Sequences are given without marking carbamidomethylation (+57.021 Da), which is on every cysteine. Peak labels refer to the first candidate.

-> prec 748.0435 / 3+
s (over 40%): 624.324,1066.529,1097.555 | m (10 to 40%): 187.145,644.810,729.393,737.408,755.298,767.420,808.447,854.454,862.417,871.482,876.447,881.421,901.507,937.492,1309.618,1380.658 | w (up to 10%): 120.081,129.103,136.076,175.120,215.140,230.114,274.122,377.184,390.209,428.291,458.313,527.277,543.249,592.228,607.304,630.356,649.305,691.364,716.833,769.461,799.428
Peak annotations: y(1) +R = 175.120, y(3) +QS = 390.209, y(4) +H = 527.277, y(5) +P = 624.324, y(6) +L = 737.408, y(7) +A = 808.447, y(8) +E = 937.492, y(9) +E = 1066.529, y(11) +NE = 1309.618, y(12) +A = 1380.658, b(2) +TI = 215.140, y(5)-NH3 = 607.304, a(2) = 187.145, TQ internal = 230.114, FTQ internal = 377.184, imm. F = 120.081
What it could be:
* TIFTQVATANEEEALPHQSR (confidence 0.99)
Modifications: none
Molecular formula: C96H152N28O34
Precursor error: +2.7 ppm
Intensity explained: 53%
Bond coverage: 11 of 19
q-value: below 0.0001
Observed mass: 2241.109 Da

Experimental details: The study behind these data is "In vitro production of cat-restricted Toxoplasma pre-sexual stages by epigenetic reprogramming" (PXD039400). The study covers Homo sapiens and Toxoplasma gondii RH. Sample details: strain: RH AP2XII-1 mAID / AP2XI-2 mAID; material: infected human foreskin fibroblast cells; genotype: AP2XII-1 and AP2XI-2 conditional double knockdown (auxin-inducible degron); treatment: indole-3-acetic acid (AP2 depletion); time: 48 h; medium: DMEM with 10% fetal bovine serum. Digestion enzyme: trypsin. Run on Q Exactive HF.